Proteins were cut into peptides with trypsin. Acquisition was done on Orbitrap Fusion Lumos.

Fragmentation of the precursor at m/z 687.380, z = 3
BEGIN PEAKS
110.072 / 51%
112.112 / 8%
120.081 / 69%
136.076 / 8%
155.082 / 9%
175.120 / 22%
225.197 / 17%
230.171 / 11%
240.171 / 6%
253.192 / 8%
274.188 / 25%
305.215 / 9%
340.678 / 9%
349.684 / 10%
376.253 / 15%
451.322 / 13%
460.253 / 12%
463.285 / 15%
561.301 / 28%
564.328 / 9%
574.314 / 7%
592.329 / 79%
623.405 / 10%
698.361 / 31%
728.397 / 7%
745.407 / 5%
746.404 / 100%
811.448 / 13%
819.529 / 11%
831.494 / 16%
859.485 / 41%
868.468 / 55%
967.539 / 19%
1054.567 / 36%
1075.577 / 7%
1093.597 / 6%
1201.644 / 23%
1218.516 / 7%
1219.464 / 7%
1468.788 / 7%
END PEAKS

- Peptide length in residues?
  Peptide length = 17 residues.

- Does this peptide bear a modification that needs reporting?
  Yes, it is modified: a TMTpro tag on the N-terminus.

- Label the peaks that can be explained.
  175.120 y1 +R
274.188 y2 +V
460.253 y4 +GE
561.301 y5 +T
698.361 y6 +H
349.684 y6++
811.448 y7 +L
868.468 y8 +G
967.539 y9 +V
1054.567 y10 +S
1201.644 y11 +F
1468.788 y14 +PGL
376.253 b1 +[TMTpro]-A
463.285 b2 +S
592.329 b3 +E
746.404 b5 +PG
859.485 b6 +L
1093.597 b8 +FS
340.678 y6-H2O++
574.314 b3-H2O
728.397 b5-H2O
1075.577 b8-H2O
564.328 a3
831.494 a6
155.082 internal PG
110.072 imm H
120.081 imm F
305.215 intact tag

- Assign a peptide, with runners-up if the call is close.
  [TMTpro]-ASEPGLFSVGLHTGEVR - near certain, 99%

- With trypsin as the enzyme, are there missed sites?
  None were missed.